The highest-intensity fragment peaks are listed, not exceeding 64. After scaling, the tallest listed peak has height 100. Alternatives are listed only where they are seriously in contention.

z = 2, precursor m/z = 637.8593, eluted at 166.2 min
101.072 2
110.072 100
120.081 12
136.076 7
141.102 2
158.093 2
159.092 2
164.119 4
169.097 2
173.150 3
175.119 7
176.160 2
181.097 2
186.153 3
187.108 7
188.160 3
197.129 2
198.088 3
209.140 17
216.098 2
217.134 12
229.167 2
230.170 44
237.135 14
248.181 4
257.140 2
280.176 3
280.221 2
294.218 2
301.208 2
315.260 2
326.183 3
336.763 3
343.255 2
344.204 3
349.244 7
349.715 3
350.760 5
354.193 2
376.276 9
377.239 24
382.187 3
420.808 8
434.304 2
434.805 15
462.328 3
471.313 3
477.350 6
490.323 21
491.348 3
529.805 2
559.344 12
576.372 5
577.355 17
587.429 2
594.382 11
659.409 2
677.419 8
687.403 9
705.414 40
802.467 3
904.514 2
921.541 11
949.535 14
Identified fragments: 101.072 [imm(Q)], 110.072 [imm(H)], 120.081 [imm(F)], 198.088 [internal SQ-H2O], 209.140 [internal HV-CO], 216.098 [internal SQ], 230.170 [whole tag], 237.135 [internal HV], 326.183 [y3], 349.244 [a1], 377.239 [b1], 382.187 [internal PFH], 462.328 [a2], 490.323 [b2], 559.344 [b3-H2O], 577.355 [b3], 677.419 [a4], 687.403 [b4-H2O], 705.414 [b4], 802.467 [b5], 921.541 [a6], 949.535 [b6]
Assignment: (tmt)-FLSQPFHVA
Chance of being right: 98%
Precursor mass error: +1.4 ppm; Intensity explained: 68%; Backbone bonds with an ion: 6 of 8; Measured neutral mass: 1273.704 Da; Order taken from the database: H7-A9

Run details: Proteins were subjected to digestion with trypsin. Peptides were fragmented with HCD and the spectra were recorded on Q Exactive HF.